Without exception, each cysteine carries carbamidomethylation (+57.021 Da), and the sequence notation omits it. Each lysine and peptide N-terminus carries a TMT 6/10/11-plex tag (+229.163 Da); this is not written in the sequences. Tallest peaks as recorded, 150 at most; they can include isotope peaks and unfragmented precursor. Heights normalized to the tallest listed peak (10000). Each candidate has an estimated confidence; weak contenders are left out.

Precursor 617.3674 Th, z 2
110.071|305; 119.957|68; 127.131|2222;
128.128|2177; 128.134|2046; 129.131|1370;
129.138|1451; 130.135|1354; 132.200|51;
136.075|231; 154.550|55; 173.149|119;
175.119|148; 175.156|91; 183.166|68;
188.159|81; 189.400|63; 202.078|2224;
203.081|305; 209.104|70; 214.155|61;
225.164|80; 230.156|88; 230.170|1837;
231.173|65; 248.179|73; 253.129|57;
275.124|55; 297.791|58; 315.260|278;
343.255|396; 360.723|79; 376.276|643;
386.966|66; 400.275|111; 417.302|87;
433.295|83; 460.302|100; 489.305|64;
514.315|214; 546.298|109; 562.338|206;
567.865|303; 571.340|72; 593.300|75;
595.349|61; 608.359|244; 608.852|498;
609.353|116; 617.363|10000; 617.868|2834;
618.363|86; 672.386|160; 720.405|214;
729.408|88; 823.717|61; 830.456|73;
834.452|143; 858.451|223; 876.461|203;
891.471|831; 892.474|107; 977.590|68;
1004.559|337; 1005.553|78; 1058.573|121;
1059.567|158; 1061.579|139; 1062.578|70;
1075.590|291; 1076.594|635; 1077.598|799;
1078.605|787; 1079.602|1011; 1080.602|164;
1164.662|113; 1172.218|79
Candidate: IGNGTGEK
Match probability: 0.90
Molecular formula: C47[13C]8H94N12[15N]2O17
Mass error: +5.8 ppm
Explained intensity: 74%
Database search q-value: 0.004
Precursor neutral mass: 1232.720 Da
Order not shown by the fragments: none
Labelled peaks: 376.276 is y1+; 562.338 is y3+; 720.405 is y5+; 834.452 is y6+; 891.471 is y7+; 343.255 is b1+; 400.275 is b2+; 514.315 is b3+; 571.340 is b4+; 672.386 is b5+; 729.408 is b6+; 858.451 is b7+; 315.260 is a1+; 830.456 is a7+; 608.359 is prec-H2O++; 608.852 is prec-NH3++; 617.363 is prec++; 230.170 is tag ion; 127.131 is reporter ion; 128.128 is reporter ion; 128.134 is reporter ion; 129.131 is reporter ion; 129.138 is reporter ion; 130.135 is reporter ion; 231.173 is tag ion M+1; 609.353 is prec-NH3++ M+1; 617.868 is prec++ M+1; 892.474 is y7+ M+1

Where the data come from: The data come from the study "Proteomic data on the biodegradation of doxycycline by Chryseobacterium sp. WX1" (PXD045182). Origin (species): Chryseobacterium sp. P567. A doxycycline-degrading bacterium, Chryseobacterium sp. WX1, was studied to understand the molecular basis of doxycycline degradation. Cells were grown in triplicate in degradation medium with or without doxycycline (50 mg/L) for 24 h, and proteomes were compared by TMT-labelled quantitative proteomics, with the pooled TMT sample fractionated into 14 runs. Sample conditions: strain: WX1; material: cells; time: 24 h; medium: doxycycline degradation medium. Digestion: trypsin. Instrument = Orbitrap Exploris 480; fragmentation = HCD.